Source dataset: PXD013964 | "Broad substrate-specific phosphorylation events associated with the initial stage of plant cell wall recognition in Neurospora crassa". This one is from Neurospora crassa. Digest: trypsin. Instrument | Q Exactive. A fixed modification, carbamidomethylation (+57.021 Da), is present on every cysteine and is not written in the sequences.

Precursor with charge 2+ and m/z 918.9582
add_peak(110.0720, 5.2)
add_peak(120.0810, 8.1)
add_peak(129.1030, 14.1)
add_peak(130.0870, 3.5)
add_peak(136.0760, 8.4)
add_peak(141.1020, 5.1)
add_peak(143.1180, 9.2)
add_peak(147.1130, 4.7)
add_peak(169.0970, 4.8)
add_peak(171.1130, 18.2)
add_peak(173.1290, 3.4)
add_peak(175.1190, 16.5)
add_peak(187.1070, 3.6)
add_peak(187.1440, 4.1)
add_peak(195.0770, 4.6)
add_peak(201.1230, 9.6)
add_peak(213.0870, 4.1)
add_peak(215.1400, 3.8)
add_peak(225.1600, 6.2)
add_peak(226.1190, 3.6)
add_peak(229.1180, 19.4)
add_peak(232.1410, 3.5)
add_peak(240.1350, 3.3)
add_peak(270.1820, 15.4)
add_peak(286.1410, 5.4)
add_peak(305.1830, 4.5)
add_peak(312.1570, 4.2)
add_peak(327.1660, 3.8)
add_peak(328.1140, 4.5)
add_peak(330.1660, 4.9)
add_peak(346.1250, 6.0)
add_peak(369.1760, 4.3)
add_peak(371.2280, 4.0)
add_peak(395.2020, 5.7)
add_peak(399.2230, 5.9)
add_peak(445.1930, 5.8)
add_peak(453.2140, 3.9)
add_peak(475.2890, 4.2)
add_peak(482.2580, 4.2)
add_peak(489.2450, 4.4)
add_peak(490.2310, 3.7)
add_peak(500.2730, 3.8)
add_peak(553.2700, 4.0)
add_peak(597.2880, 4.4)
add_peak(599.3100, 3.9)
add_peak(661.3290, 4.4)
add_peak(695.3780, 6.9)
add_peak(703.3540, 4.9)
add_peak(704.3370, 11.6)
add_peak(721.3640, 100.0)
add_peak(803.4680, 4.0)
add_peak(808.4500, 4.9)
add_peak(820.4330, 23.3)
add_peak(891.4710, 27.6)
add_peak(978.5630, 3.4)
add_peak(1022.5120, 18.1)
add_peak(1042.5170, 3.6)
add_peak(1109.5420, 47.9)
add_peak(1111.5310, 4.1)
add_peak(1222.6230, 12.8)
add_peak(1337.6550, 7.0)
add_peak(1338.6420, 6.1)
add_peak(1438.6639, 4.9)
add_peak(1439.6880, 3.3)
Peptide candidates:
* GLVETDISMAVPAGTYGR [secure, 99%]
Molecular formula: C79H129N21O27S; Share of listed intensity explained: 75%; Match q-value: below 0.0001; From protein: Deoxyuridine 5'-triphosphate nucleotidohydrolase (dut-1, Q6MVL2); Protein positions: 56-73; Taxon: Neurospora crassa; Observed mass: 1835.902 Da; Residues the ladder does not order: G1-L2, P12-A13, G14-T15
Peak identities:
add_peak(110.0720, 5.2) = ?
add_peak(120.0810, 8.1) = ?
add_peak(129.1030, 14.1) = ?
add_peak(130.0870, 3.5) = ?
add_peak(136.0760, 8.4) = immonium Y
add_peak(141.1020, 5.1) = int(PA-CO)
add_peak(143.1180, 9.2) = a2
add_peak(147.1130, 4.7) = ?
add_peak(169.0970, 4.8) = int(PA)
add_peak(171.1130, 18.2) = b2
add_peak(173.1290, 3.4) = int(IS-CO)
add_peak(175.1190, 16.5) = y1
add_peak(187.1070, 3.6) = ?
add_peak(187.1440, 4.1) = ?
add_peak(195.0770, 4.6) = ?
add_peak(201.1230, 9.6) = int(IS)
add_peak(213.0870, 4.1) = ?
add_peak(215.1400, 3.8) = ?
add_peak(225.1600, 6.2) = ?
add_peak(226.1190, 3.6) = int(PAG)
add_peak(229.1180, 19.4) = int(VE)
add_peak(232.1410, 3.5) = y2
add_peak(240.1350, 3.3) = ?
add_peak(270.1820, 15.4) = b3
add_peak(286.1410, 5.4) = ?
add_peak(305.1830, 4.5) = ?
add_peak(312.1570, 4.2) = int(VET-H2O)
add_peak(327.1660, 3.8) = int(PAGT)
add_peak(328.1140, 4.5) = int(ETD-H2O)
add_peak(330.1660, 4.9) = int(VET)
add_peak(346.1250, 6.0) = int(ETD)
add_peak(369.1760, 4.3) = ?
add_peak(371.2280, 4.0) = a4
add_peak(395.2020, 5.7) = y3
add_peak(399.2230, 5.9) = b4
add_peak(445.1930, 5.8) = int(VETD)
add_peak(453.2140, 3.9) = ?
add_peak(475.2890, 4.2) = ?
add_peak(482.2580, 4.2) = b5-H2O
add_peak(489.2450, 4.4) = ?
add_peak(490.2310, 3.7) = int(PAGTY)
add_peak(500.2730, 3.8) = b5
add_peak(553.2700, 4.0) = y5
add_peak(597.2880, 4.4) = b6-H2O
add_peak(599.3100, 3.9) = ?
add_peak(661.3290, 4.4) = ?
add_peak(695.3780, 6.9) = ?
add_peak(703.3540, 4.9) = y7-H2O
add_peak(704.3370, 11.6) = y7-NH3
add_peak(721.3640, 100.0) = y7
add_peak(803.4680, 4.0) = ?
add_peak(808.4500, 4.9) = ?
add_peak(820.4330, 23.3) = y8
add_peak(891.4710, 27.6) = y9
add_peak(978.5630, 3.4) = ?
add_peak(1022.5120, 18.1) = y10
add_peak(1042.5170, 3.6) = ?
add_peak(1109.5420, 47.9) = y11
add_peak(1111.5310, 4.1) = ?
add_peak(1222.6230, 12.8) = y12
add_peak(1337.6550, 7.0) = y13
add_peak(1338.6420, 6.1) = ?
add_peak(1438.6639, 4.9) = ?
add_peak(1439.6880, 3.3) = ?